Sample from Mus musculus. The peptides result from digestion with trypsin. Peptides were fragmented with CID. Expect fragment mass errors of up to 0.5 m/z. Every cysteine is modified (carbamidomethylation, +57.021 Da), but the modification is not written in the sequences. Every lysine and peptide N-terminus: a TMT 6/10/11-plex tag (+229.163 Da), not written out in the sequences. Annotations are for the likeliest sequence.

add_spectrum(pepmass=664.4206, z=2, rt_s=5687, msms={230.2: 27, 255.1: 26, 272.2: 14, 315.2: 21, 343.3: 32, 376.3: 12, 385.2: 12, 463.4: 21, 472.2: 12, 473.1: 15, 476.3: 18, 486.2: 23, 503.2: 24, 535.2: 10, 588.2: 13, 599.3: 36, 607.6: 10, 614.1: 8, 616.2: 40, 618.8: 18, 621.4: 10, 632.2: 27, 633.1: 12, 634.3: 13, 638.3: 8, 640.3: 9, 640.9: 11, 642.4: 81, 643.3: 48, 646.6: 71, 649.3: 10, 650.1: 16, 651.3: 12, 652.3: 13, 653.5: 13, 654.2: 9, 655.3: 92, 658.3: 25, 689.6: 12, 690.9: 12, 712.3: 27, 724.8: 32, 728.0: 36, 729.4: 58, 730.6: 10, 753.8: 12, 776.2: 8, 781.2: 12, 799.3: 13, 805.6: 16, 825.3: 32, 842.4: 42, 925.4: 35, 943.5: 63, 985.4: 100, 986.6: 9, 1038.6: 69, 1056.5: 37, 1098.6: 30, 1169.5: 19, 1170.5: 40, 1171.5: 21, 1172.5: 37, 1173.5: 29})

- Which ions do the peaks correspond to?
  272.2 y2 +PR; 385.2 y3 +L; 486.2 y4 +T; 599.3 y5 +L; 712.3 y6 +L; 825.3 y7 +L; 985.4 y8 +C; 343.3 b1 +L; 503.2 b2 +C; 616.2 b3 +L; 729.4 b4 +L; 842.4 b5 +L; 943.5 b6 +T; 1056.5 b7 +L; 255.1 y2-NH3; 925.4 b6-H2O; 1038.6 b7-H2O; 315.2 a1; 588.2 a3; 655.3 p-H2O(2+); 730.6 b4 iso1; 986.6 y8 iso1

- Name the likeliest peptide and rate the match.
  1. LCLLLTLPR (very strong, 99%)